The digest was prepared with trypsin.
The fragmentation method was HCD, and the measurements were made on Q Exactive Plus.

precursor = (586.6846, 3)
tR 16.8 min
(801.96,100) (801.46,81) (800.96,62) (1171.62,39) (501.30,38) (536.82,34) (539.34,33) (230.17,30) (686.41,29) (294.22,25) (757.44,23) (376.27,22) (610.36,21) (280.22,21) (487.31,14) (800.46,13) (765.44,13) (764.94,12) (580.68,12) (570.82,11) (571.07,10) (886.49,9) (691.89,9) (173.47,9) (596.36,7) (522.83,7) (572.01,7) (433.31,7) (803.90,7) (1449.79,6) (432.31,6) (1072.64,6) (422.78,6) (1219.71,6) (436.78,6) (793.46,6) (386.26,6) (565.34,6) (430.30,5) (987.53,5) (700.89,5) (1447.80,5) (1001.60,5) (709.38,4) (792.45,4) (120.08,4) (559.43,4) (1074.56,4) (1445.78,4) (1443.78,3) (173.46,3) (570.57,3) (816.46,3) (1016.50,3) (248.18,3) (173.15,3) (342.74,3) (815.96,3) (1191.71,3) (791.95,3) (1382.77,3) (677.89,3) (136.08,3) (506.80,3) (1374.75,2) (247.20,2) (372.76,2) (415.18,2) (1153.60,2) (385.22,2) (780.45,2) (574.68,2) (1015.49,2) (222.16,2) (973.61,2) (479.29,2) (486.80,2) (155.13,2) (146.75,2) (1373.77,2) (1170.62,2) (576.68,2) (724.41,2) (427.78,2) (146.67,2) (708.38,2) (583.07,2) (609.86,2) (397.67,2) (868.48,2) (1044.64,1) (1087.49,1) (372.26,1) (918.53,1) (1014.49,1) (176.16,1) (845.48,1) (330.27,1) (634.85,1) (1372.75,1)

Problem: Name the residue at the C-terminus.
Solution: K, that is, lysine.

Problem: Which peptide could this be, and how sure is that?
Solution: (+229.16)-K(+229.16)PSTEAFYK(+229.16)
Confidence in the match: high
Alternatives: none

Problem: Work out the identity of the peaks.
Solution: 1171.62 = y8 | 501.30 = b5(2+) | 536.82 = b6(2+) | 539.34 = y2 | 230.17 = intact tag | 686.41 = y3 | 294.22 = b1(2+) | 757.44 = y4 | 376.27 = y1 | 610.36 = b7(2+) | 580.68 = p-18(3+) | 886.49 = y5 | 691.89 = b8(2+) | 1072.64 = b6 | 1219.71 = b7 | 436.78 = b4(2+) | 386.26 = b3(2+) | 987.53 = y6 | 1001.60 = b5 | 120.08 = imm F | 559.43 = a1 | 1074.56 = y7 | 342.74 = b2(2+) | 1191.71 = a7 | 1382.77 = b8 | 136.08 = imm Y | 415.18 = internal-PSTE | 1153.60 = y8-18 | 973.61 = a5 | 427.78 = b4-18(2+) | 868.48 = y5-18 | 1044.64 = a6

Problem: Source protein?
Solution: Metalloendopeptidase-like protein (CTHT_0036690, G0S7K9, Chaetomium thermophilum), residues 708 to 716.